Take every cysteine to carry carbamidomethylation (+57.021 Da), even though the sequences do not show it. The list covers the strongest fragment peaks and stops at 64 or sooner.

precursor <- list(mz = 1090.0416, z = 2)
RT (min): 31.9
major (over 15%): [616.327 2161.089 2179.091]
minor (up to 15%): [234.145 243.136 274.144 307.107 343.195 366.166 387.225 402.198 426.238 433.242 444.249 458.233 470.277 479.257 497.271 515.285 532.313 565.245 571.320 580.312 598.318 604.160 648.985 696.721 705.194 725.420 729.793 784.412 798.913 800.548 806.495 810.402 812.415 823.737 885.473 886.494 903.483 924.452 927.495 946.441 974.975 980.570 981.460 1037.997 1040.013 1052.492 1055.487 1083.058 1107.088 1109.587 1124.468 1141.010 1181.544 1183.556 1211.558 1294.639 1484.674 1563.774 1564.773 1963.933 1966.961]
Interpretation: TIQTATPATLEAGNDYVAQSK, probability 99%
Modified residues: none | Elemental formula: C93H151N25O35 | Monoisotopic mass: 2178.0804 Da | Precursor error: -5.4 ppm | Share of listed intensity explained: 59% | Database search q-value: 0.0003 | Neutral mass: 2178.069 Da
Annotated peaks: 234.145 [y(2) +SK] | 433.242 [y(4) +AQ] | 532.313 [y(5) +V] | 810.402 [y(7) +DY] | 924.452 [y(8) +N] | 981.460 [y(9) +G] | 1052.492 [y(10) +A] | 1181.544 [y(11) +E] | 1294.639 [y(12) +L] | 1563.774 [y(15) +PAT] | 343.195 [b(3) +TIQ] | 444.249 [b(4) +T] | 515.285 [b(5) +A] | 616.327 [b(6) +T] | 784.412 [b(8) +PA] | 885.473 [b(9) +T] | 426.238 [b(4)-H2O] | 497.271 [b(5)-H2O] | 598.318 [b(6)-H2O] | 1109.587 [b(11)-H2O] | 2179.091 [precursor] | 402.198 [QTAT internal] | 1564.773 [y(15) iso1]

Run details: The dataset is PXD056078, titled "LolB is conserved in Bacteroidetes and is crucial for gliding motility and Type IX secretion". The sample is from Flavobacterium johnsoniae. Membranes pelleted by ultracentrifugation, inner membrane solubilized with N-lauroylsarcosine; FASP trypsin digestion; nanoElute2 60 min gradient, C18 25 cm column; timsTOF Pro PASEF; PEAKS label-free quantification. Protein cleavage by trypsin. Instrument of acquisition: timsTOF Pro.